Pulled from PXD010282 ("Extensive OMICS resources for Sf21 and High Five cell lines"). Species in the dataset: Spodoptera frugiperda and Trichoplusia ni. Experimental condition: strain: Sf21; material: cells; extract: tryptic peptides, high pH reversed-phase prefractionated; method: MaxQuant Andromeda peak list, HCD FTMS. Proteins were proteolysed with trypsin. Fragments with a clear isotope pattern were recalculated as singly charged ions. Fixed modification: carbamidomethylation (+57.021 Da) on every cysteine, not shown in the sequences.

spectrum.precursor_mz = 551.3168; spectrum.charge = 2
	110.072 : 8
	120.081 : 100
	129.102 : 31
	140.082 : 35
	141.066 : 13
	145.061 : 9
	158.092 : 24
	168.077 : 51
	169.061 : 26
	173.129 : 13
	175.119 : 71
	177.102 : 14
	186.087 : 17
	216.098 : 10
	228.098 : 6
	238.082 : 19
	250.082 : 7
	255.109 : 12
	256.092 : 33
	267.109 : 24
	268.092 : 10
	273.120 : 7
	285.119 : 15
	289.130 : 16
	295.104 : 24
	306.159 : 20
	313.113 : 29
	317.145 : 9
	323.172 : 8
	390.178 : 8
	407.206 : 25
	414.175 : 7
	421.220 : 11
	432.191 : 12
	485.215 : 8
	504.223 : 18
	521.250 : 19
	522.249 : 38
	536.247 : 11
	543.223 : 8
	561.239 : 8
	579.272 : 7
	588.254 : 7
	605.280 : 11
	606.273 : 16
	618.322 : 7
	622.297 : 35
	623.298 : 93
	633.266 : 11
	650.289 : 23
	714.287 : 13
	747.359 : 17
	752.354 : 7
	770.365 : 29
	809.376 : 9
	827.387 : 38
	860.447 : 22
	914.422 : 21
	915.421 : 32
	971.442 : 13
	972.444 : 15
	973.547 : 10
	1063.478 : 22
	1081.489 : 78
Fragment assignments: 158.092 -> y1-NH3; 175.119 -> y1; 618.322 -> y6; 747.359 -> y7; 860.447 -> y8
Interpretation: KLIEEVSAGR [90%]
Formula: C47H84N14O16
Error: +0.1 ppm
Share of listed intensity explained: 10%
Cleavages seen: 4 of 9
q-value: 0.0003
Observed mass: 1100.619 Da
Residues whose order the peaks leave open: K1-L2, E5-G9